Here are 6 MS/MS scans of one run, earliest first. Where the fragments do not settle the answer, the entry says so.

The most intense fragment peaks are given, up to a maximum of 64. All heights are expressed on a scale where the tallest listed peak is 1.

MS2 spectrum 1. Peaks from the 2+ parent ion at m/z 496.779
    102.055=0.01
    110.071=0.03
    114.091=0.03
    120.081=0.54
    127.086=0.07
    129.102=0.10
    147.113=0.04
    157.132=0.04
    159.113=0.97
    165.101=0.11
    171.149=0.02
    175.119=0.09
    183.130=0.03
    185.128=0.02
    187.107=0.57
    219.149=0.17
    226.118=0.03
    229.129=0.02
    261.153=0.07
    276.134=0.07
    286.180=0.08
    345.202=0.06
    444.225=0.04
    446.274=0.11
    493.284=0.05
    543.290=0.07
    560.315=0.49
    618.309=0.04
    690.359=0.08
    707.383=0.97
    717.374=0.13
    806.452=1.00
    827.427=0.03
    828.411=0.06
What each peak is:
* 175.12 = y1+
* 446.27 = y4+
* 560.32 = y5+
* 707.38 = y6+
* 806.45 = y7+
* 187.11 = b2+
* 286.18 = b3+
* 229.13 = y2-NH3+
* 543.29 = y5-NH3+
* 690.36 = y6-NH3+
* 159.11 = a2+
* 120.08 = Imm-F
Peptide: SVVFNTVAR
Assignment confidence: fairly confident
Close rivals: none close
Neutral mass: 991.543 Da

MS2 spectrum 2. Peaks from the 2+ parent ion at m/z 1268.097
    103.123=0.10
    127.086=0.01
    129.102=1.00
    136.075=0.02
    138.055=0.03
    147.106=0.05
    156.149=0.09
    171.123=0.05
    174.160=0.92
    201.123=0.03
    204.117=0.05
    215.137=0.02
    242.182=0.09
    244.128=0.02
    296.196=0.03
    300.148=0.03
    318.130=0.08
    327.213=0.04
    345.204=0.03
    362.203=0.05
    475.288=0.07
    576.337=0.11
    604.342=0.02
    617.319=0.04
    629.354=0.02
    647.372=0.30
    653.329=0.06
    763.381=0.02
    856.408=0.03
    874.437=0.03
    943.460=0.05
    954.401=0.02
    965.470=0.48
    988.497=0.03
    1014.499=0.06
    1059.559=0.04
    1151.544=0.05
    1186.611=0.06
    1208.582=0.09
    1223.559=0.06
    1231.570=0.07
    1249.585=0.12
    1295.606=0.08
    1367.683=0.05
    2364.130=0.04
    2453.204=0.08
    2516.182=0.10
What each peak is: -
Peptide: unassigned
Neutral mass: 2534.179 Da

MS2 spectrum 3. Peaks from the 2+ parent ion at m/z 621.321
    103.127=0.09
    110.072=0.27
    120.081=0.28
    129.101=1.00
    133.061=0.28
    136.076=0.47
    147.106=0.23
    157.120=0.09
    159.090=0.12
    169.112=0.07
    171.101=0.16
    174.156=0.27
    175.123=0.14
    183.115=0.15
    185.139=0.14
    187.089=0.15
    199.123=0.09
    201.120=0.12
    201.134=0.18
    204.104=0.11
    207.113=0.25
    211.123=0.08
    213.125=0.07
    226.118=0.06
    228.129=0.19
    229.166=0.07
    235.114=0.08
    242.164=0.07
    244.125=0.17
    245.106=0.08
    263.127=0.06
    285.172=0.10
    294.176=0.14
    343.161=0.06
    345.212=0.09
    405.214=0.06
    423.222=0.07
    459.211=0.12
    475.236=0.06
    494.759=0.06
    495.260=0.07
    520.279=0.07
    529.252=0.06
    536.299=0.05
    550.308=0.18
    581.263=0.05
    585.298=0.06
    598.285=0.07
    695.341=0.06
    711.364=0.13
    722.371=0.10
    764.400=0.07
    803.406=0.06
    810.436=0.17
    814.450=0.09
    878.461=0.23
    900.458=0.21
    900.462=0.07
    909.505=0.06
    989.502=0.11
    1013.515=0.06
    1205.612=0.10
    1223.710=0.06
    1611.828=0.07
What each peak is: -
Peptide: not identified
Neutral mass: 1240.627 Da

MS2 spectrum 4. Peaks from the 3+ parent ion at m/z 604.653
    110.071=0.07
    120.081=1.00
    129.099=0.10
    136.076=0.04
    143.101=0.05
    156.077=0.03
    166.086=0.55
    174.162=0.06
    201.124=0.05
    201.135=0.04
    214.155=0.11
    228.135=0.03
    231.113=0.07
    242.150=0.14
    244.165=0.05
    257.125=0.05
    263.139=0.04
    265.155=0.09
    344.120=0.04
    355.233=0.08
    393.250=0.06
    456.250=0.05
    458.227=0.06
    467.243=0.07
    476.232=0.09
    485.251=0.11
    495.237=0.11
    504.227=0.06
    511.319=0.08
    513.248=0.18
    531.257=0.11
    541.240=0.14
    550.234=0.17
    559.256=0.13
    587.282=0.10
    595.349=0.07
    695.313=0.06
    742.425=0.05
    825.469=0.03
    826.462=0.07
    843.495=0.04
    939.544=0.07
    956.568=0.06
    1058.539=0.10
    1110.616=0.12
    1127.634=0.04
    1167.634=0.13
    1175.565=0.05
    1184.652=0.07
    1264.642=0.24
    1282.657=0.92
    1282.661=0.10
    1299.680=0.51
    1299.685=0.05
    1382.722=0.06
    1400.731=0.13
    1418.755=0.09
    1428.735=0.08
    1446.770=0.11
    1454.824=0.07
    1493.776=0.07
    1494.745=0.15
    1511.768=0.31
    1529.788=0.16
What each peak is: -
Peptide: none found
Neutral mass: 1810.937 Da

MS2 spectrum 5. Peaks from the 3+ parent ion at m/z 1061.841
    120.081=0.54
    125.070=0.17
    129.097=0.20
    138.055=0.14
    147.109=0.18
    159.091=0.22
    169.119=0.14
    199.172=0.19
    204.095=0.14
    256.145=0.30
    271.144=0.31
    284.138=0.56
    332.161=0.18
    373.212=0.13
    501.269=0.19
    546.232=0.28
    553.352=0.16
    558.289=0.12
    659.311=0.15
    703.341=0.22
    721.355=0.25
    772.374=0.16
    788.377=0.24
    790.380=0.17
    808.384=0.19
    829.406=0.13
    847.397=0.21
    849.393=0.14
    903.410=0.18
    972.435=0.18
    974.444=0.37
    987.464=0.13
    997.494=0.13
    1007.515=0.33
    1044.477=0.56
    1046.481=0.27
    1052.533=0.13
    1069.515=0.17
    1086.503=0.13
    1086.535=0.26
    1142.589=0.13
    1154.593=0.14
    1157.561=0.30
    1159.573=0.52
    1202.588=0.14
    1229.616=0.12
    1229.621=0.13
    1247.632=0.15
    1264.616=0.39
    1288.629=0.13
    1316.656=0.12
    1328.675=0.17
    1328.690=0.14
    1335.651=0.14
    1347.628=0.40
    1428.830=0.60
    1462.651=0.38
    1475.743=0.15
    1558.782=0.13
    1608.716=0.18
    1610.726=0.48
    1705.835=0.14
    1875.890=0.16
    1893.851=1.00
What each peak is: -
Peptide: none found
Neutral mass: 3182.501 Da

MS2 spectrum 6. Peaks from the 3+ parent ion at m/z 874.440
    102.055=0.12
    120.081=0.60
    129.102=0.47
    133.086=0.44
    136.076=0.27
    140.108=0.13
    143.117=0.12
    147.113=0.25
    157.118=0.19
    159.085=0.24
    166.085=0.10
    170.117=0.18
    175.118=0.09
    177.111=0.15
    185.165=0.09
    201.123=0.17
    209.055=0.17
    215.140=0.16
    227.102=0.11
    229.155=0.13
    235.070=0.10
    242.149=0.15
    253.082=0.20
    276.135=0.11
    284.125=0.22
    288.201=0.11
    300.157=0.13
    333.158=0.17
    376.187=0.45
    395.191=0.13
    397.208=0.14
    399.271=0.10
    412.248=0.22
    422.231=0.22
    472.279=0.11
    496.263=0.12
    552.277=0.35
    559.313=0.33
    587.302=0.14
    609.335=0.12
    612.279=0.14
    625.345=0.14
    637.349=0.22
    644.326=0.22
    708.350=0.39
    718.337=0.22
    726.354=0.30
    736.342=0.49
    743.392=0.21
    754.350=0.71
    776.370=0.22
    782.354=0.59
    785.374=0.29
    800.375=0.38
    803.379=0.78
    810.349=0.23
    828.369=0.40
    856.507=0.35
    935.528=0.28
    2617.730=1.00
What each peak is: -
Peptide: unknown
Neutral mass: 2620.298 Da

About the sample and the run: The protease here was trypsin.